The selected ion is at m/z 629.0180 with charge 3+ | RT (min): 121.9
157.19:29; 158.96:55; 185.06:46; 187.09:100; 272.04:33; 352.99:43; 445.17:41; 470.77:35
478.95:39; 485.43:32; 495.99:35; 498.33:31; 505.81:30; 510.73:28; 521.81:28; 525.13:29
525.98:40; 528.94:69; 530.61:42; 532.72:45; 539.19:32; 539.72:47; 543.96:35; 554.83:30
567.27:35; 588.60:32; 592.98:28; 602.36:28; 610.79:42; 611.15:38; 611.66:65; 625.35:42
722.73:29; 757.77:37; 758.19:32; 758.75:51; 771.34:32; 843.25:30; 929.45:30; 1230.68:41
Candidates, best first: {"LASVADVGDTIAGVKEALR": 0.90}
Modifications: none; Calculated monoisotopic mass: 1884.0316 Da; Precursor mass error: +0.3 ppm; Intensity explained: 19%; Measured neutral mass: 1884.032 Da
Marked peaks:
| m/z | ion |
|---|---|
| 478.95 | y9(2+) |
| 722.73 | y14(2+) |
| 757.77 | y15(2+) |
| 505.81 | y15(3+) |
| 185.06 | b2 |
| 272.04 | b3 |
| 929.45 | b10 |
| 521.81 | b11(2+) |
| 157.19 | a2 or y1-18 |

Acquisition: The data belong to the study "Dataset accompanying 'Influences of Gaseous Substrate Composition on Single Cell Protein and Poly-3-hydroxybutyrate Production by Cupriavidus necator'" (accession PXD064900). The sample derives from Cupriavidus necator H16. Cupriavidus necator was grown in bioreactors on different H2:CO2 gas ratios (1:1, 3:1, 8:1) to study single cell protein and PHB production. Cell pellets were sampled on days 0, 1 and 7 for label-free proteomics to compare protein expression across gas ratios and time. Sample details: strain: H16 (ATCC 17699); material: cell pellet; medium: defined minimal medium DSM 55 modified. Proteolysis: trypsin. For these measurements the instrument was Orbitrap Fusion Lumos. Fragment masses are of low resolution, good to about 0.5 m/z.